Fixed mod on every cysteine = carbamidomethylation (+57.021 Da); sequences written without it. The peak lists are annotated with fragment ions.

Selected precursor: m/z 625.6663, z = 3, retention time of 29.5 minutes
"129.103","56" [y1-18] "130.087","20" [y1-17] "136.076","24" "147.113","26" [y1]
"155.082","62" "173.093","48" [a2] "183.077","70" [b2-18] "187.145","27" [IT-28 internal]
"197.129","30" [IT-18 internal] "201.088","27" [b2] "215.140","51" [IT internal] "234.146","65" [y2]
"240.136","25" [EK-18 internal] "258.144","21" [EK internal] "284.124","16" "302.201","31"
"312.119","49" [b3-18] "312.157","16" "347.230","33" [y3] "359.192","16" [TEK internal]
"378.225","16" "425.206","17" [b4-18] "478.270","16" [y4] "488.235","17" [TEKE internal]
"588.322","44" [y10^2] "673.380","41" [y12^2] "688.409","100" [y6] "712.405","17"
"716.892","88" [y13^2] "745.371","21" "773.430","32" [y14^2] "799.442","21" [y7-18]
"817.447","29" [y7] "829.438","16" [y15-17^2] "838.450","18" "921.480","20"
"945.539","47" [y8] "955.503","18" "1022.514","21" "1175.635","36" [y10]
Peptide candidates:
#1 EAELSGITEKEPLMLSK [0.99]
Modifications: none
Calculated monoisotopic mass: 1873.9707 Da
Backbone bonds with an ion: 12 of 16
Cleavage: one end was not made by the enzyme
Order not shown by the fragments: E1-A2, G6-I7, T8-E9, P12-L13

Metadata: Source species: Ursus arctos arctos. Sample details: material: blood plasma (EDTA); extract: 50K MWCO filter permeate. Peptides were generated by digestion with trypsin. Instrument used: Q Exactive HF. Fragmentation used: HCD.